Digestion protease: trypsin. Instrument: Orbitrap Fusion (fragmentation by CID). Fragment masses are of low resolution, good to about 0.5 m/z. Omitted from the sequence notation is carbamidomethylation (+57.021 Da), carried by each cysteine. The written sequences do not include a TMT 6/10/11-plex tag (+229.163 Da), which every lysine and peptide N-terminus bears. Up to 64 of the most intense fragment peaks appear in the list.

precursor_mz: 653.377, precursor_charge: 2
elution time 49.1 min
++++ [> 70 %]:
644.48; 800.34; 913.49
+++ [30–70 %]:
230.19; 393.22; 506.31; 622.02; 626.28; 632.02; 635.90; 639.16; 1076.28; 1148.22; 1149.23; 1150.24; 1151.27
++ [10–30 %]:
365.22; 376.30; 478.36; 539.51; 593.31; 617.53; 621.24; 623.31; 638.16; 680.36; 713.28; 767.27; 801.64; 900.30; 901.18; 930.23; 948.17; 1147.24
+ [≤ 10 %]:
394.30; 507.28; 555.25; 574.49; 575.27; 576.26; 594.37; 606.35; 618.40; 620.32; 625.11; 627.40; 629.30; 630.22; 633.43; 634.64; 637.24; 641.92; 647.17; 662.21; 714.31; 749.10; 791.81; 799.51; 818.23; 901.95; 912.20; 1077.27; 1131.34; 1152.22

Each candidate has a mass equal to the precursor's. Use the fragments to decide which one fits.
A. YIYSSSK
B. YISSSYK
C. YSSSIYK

B = YISSSYK. Matched b and y ion counts: 7 for A, 12 for B and 6 for C.

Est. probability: 0.99
Assignments: 365.22 is a(1), 376.30 is y(1), 393.22 is b(1), 394.30 is b(1) M+1, 478.36 is a(2), 506.31 is b(2), 507.28 is b(2) M+1, 539.51 is y(2), 575.27 is b(3)-H2O, 593.31 is b(3), 594.37 is b(3) M+1, 626.28 is y(3), 627.40 is y(3) M+1, 644.48 is p-H2O^2, 662.21 is b(4)-H2O, 680.36 is b(4), 713.28 is y(4), 714.31 is y(4) M+1, 767.27 is b(5), 800.34 is y(5), 913.49 is y(6)